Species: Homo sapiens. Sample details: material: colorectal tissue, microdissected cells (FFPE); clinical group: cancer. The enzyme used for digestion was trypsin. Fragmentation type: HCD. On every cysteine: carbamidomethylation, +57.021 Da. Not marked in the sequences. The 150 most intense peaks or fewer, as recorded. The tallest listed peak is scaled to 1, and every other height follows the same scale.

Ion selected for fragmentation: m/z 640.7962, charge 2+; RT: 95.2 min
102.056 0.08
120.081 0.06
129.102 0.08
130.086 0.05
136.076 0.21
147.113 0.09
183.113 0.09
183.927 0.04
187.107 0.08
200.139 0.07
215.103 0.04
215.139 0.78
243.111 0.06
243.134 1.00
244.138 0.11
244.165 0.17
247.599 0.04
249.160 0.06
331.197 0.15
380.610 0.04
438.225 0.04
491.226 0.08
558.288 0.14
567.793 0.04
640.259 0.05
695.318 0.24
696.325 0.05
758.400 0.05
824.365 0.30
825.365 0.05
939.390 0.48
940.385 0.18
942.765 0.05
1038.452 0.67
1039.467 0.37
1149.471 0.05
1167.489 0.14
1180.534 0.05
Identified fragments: 102.056 immonium E, 120.081 immonium F, 129.102 y1-H2O, 130.086 y1-NH3, 147.113 y1, 187.107 VD-CO internal, 215.103 VD internal, 215.139 a2, 243.134 b2, 244.138 b2 M+1, 244.165 y2, 331.197 y3, 491.226 y4, 695.318 y6, 696.325 y6 M+1, 824.365 y7, 825.365 y7 M+1, 939.390 y8, 940.385 y8 M+1, 1038.452 y9, 1149.471 y10-H2O, 1167.489 y10
Top hit: IEVDEGFCSPK
Est. probability: 0.99
Other possibilities: -
Mods: only the fixed ones
Elemental formula: C55H85N13O20S
Calculated mass: 1279.5755 Da
Precursor error: +1.9 ppm
Matched intensity: 78%
Species: Homo sapiens
Neutral mass: 1279.578 Da
Order taken from the database: G6-F7